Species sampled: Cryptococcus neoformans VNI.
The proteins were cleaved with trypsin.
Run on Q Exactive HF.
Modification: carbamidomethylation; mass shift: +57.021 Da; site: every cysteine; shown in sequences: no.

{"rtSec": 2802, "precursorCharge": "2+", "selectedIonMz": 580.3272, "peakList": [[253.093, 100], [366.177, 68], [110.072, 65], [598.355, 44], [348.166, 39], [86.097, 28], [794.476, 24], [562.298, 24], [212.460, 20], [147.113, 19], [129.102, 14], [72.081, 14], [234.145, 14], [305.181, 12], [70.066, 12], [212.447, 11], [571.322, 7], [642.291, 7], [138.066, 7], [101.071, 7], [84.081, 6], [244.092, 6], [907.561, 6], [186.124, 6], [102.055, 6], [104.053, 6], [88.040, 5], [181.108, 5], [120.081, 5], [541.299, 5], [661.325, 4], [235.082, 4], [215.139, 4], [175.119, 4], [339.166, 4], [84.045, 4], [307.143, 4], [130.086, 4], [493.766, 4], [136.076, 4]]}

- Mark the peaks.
  147.113 y1 +K
234.145 y2 +S
305.181 y3 +A
598.355 y6 +PPV
794.476 y8 +PV
907.561 y9 +L
253.093 b2 +HD
366.177 b3 +L
562.298 b5 +PV
129.102 y1-H2O
130.086 y1-NH3
235.082 b2-H2O
348.166 b3-H2O
571.322 precursor-H2O²⁺
70.066 immonium P
72.081 immonium V
84.081 immonium K-NH3
86.097 immonium L/I
88.040 immonium D
110.072 immonium H

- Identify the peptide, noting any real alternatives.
  HDLPVPPVASK
Posterior probability: 99%